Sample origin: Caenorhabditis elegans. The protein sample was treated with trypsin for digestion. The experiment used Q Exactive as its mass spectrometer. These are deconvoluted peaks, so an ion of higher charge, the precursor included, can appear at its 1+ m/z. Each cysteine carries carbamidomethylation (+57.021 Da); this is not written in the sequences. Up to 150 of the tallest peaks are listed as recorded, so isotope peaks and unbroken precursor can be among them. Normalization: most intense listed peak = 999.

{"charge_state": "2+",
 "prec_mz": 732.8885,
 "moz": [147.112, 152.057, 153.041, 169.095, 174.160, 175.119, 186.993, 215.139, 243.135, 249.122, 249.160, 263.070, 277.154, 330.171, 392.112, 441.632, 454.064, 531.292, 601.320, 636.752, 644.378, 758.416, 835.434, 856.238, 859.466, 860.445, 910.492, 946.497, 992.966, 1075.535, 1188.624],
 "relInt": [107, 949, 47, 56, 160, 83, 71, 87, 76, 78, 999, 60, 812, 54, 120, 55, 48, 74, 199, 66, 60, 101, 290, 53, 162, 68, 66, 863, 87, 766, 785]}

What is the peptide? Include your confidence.
* LYLESTNLENIR (prob. 0.99)

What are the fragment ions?
175.119 y1, 215.139 int. LE-CO, 243.135 int. LE, 249.160 a2, 277.154 b2, 531.292 y4, 644.378 y5, 758.416 y6, 859.466 y7, 946.497 y8, 1075.535 y9, 1188.624 y10